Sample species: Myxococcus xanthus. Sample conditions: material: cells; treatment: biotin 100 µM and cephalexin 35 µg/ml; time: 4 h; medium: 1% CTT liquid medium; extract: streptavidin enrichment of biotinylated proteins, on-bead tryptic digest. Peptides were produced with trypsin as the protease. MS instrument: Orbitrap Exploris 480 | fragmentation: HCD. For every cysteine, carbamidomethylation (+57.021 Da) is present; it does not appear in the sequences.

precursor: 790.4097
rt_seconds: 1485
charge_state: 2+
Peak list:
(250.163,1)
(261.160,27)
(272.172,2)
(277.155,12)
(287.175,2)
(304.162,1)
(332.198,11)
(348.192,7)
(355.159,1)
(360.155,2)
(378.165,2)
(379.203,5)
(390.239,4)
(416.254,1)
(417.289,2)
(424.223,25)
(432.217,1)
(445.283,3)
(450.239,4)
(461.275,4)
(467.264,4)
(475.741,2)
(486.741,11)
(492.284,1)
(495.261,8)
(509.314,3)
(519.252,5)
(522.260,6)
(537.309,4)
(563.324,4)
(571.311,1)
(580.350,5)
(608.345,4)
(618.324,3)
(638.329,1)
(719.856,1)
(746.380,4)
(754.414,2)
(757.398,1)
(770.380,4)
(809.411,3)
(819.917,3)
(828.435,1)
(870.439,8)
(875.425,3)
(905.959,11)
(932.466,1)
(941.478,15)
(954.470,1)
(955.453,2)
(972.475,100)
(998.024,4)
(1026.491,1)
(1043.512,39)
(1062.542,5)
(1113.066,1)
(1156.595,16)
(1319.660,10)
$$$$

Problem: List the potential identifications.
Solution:
* FLYLAPEQVSQER | 0.99

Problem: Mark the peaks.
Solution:
b2 261.160
LY internal 277.155
y2 304.162
YLA internal 348.192
PEQ internal 355.159
LYL internal 390.239
b3 424.223
y3 432.217
LYLA internal 461.275
y8 2+ 486.741
a4 509.314
y4 519.252
y9 2+ 522.260
b4 537.309
a5 580.350
b5 608.345
y5 618.324
y6 746.380
y7 875.425
y8-H2O 954.470
y8-NH3 955.453
y8 972.475
y9-NH3 1026.491
y9 1043.512
y10 1156.595
y11 1319.660

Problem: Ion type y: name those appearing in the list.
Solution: y2, y3, y4, y5, y6, y7, y8, y9, y10 and y11.

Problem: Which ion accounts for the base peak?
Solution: At m/z 972.475 the ion is y8, which denotes the last 8 residues (PEQVSQER), charge 1+.

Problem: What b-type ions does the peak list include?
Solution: b2, b3, b4 and b5.

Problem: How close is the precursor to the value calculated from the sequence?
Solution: The calculated m/z equals 790.4094; accordingly, the error equals +0.4 ppm.